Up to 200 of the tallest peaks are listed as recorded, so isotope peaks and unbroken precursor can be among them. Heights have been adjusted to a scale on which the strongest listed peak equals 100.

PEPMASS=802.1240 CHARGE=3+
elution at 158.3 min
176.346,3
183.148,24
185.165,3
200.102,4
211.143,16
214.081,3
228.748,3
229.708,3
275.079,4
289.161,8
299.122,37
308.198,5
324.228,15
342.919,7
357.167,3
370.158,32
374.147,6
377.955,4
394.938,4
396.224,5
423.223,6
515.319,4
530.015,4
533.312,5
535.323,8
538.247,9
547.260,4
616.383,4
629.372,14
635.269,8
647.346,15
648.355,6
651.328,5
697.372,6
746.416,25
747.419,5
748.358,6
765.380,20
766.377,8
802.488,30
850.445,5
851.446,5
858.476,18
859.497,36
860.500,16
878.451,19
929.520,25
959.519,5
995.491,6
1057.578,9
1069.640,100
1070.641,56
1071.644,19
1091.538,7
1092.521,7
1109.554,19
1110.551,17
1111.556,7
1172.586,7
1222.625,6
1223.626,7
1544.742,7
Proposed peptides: {"NPPIDDLISSGILPILVNC(+57.02)LLK": "90%"}
Formula: C109H186N26O32S
Bond coverage: 9 of 21
Precursor neutral mass: 2403.350 Da
Order not fixed by the main ion series: N1-L7, S9-G11, P14-I15, C19-K22
Annotated peaks:
m/z 1069.640: y9
m/z 1070.641: y9 13C
m/z 859.497: y7
m/z 746.416: y6
m/z 183.148: PI-CO internal
m/z 765.380: b7
m/z 1071.644: y9 13C2
m/z 878.451: b8
m/z 1109.554: b11
m/z 1110.551: b11 13C
m/z 211.143: PI internal
m/z 860.500: y7 13C
m/z 324.228: ILP internal
m/z 647.346: y5
m/z 538.247: PPIDD internal
m/z 535.323: y9^2
m/z 635.269: b6-NH3
m/z 766.377: b7 13C
m/z 1223.626: b12 13C
m/z 1092.521: b11-NH3
m/z 1111.556: b11 13C2
m/z 1091.538: b11-H2O
m/z 748.358: b7-NH3
m/z 374.147: VNC(+57.02) internal
m/z 1222.625: b12
m/z 648.355: y5 13C
m/z 423.223: PPID internal
m/z 533.312: y4
m/z 651.328: PPIDDL internal
m/z 747.419: y6 13C
m/z 308.198: PPI internal
m/z 275.079: NC(+57.02) internal

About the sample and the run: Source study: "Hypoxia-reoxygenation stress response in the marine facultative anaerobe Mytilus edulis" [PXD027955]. Taxon: Mytilus edulis. Experimental condition: material: digestive gland mitochondria; extract: phosphoprotein enrichment; treatment: hypoxia-reoxygenation (10 min anoxia, 15 min reoxygenation). For digestion, trypsin was used. The peptides were measured on Q Exactive.